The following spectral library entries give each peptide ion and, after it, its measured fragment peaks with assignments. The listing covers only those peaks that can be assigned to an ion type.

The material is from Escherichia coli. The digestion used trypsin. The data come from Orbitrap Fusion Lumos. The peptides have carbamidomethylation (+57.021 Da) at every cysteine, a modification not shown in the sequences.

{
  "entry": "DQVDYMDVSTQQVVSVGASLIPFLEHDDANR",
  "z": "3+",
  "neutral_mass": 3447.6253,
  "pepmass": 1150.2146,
  "data": {"175.119": [3, "y1"],"215.102": [2, "int VD"],"216.098": [4, "a2"],"226.082": [5, "b2-H2O"],"227.066": [8, "b2-NH3"],"244.092": [48, "b2"],"251.103": [3, "int DY-CO"],"257.124": [4, "int QQ"],"279.097": [4, "int DY"],"315.166": [2, "a3"],"317.145": [2, "int STQ"],"343.161": [9, "b3"],"358.172": [3, "int TQQ"],"360.199": [12, "y3"],"378.166": [3, "int VDY"],"410.137": [5, "int DYM"],"441.161": [4, "b4-NH3"],"445.204": [4, "int STQQ"],"458.188": [13, "b4"],"475.226": [12, "y4"],"509.207": [2, "int VDYM"],"525.165": [4, "int DYMD"],"590.254": [4, "y5"],"593.255": [3, "a5"],"607.283": [17, "y10++"],"621.251": [7, "b5"],"727.312": [15, "y6"],"752.292": [3, "b6"],"856.353": [9, "y7"],"948.376": [2, "b8-H2O"],"966.388": [4, "b8"],"969.437": [8, "y8"],"1196.534": [6, "y10-NH3"],"1213.557": [100, "y10"],"1242.128": [3, "y23++"],"1326.642": [12, "y11"],"1439.723": [4, "y12"],"1526.758": [11, "y13"],"1597.798": [4, "y14"],"1654.818": [26, "y15"],"1753.882": [6, "y16"],"1840.911": [12, "y17"],"1939.988": [6, "y18"]}
}
Estimated confidence: very strong, 99%

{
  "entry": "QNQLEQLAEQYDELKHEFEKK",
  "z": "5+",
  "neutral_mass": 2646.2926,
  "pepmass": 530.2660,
  "data": {"157.134": [21, "int LA-CO"],"173.092": [39, "int AE-CO"],"185.128": [14, "int LA"],"201.087": [40, "int AE"],"226.082": [15, "b2-NH3"],"240.098": [46, "int EQ-H2O"],"243.109": [30, "b2"],"243.134": [16, "int LE"],"258.109": [22, "int EQ"],"275.208": [30, "y2"],"329.145": [21, "int AEQ"],"353.157": [27, "b3-H2O"],"354.141": [70, "b3-NH3"],"371.167": [82, "b3"],"409.214": [17, "y6++"],"466.241": [21, "b4-H2O"],"467.225": [38, "b4-NH3"],"484.251": [76, "b4"],"595.284": [18, "b5-H2O"],"596.268": [19, "b5-NH3"],"598.628": [34, "y14+++"],"598.963": [53, "y14+++ iso1"],"613.294": [55, "b5"],"651.839": [55, "y10++"],"723.341": [23, "b6-H2O"],"724.367": [15, "y11-H2O++"],"733.371": [100, "y11++"],"741.352": [59, "b6"],"788.393": [34, "y12-H2O++"],"788.888": [82, "y12-NH3++"],"797.400": [99, "y12++"],"817.421": [39, "y6"],"852.915": [41, "y13-H2O++"],"861.920": [55, "y13++"],"862.421": [72, "y13++ iso1"],"888.929": [14, "y14-NH3++"],"897.439": [59, "y14++"]}
}
Estimated confidence: very strong, 99%

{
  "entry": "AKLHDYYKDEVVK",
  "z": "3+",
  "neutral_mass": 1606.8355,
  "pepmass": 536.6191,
  "data": {"136.076": [100, "immonium Y"],"147.113": [67, "y1"],"200.139": [29, "b2"],"246.181": [25, "y2"],"366.178": [15, "int LHD"],"432.224": [15, "y7-NH3++"],"474.292": [17, "y4"],"565.309": [21, "b5"],"589.319": [37, "y5"],"632.304": [20, "b10++"],"648.317": [72, "y10++"],"681.838": [22, "b11++"],"704.859": [73, "y11++"],"705.361": [78, "y11++ iso1"],"717.413": [19, "y6"],"880.476": [18, "y7"],"1043.539": [19, "y8"],"1158.565": [30, "y9"]}
}
Estimated confidence: very strong, 99%

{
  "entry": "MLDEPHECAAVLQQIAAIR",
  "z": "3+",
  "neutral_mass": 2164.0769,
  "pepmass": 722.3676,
  "data": {"157.134": [8, "int IA-CO"],"171.113": [9, "int AV"],"175.119": [34, "y1"],"185.128": [8, "int IA"],"201.123": [14, "int LD-CO"],"217.137": [50, "a2"],"229.118": [8, "int LD"],"235.119": [17, "int PH"],"242.150": [20, "int LQ"],"245.132": [12, "b2"],"257.124": [9, "int QQ"],"359.240": [24, "y3"],"430.277": [62, "y4"],"543.361": [62, "y5"],"577.734": [10, "b10++"],"654.393": [9, "y6-NH3"],"666.266": [14, "int PHECAA"],"671.419": [100, "y6"],"782.450": [23, "y7-NH3"],"799.477": [96, "y7"],"838.946": [16, "y15++"],"852.355": [17, "b7"],"912.562": [52, "y8"],"1011.629": [13, "y9"],"1012.386": [9, "b8"],"1083.422": [25, "b9"],"1154.460": [90, "b10"],"1253.526": [63, "b11"],"1366.613": [18, "b12"],"1442.774": [12, "y13"]}
}
Estimated confidence: very strong, 99%

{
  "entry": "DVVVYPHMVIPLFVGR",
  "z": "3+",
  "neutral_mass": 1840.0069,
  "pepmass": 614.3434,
  "data": {"187.108": [100, "a2"],"215.103": [37, "b2"],"314.171": [15, "b3"],"344.711": [7, "y6++"],"366.159": [8, "int PHM"],"368.175": [4, "int HMV"],"465.228": [11, "int PHMV"],"478.278": [14, "y4"],"578.312": [9, "int PHMVI"],"584.837": [33, "y10++"],"591.361": [6, "y5"],"633.364": [32, "y11++"],"688.414": [55, "y6"],"714.895": [7, "y12++"],"764.429": [4, "y13++"],"801.499": [19, "y7"],"813.963": [11, "y14++"],"900.567": [30, "y8"],"1031.607": [36, "y9"],"1168.664": [10, "y10"],"1265.718": [12, "y11"]}
}
Estimated confidence: very strong, 99%